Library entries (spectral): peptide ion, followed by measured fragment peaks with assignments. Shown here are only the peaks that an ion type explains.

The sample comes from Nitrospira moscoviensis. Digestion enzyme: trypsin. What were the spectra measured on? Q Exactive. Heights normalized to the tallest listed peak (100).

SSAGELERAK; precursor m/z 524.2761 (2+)
mz 86.097 intensity 100 [L/I immonium]
mz 802.443 intensity 82 [y7+]
mz 175.072 intensity 81 [b2+]
mz 147.077 intensity 77 [a2+]
mz 157.061 intensity 74 [b2-H2O+]
mz 228.098 intensity 64 [b3-H2O+]
mz 616.380 intensity 63 [y5+]
mz 873.479 intensity 59 [y8+]
mz 129.066 intensity 44 [int(AG)]
mz 503.292 intensity 35 [y4+]
mz 401.726 intensity 31 [y7++]
mz 102.056 intensity 31 [E immonium]
mz 129.103 intensity 28 [y1-H2O+]
mz 131.082 intensity 26 [int(SA-CO)]
mz 147.113 intensity 25 [y1+]
mz 437.242 intensity 24 [y8++]
mz 84.082 intensity 21 [K-NH3 immonium]
mz 374.251 intensity 20 [y3+]
mz 159.077 intensity 20 [int(SA)]
mz 130.087 intensity 15 [y1-NH3+]
mz 187.072 intensity 13 [int(GE)]
mz 258.109 intensity 13 [int(AGE)]
mz 218.150 intensity 11 [y2+]
mz 480.761 intensity 9 [y9++]
mz 856.455 intensity 9 [y8-NH3+]
mz 303.131 intensity 8 [b4+]
Reliability: firm, 99%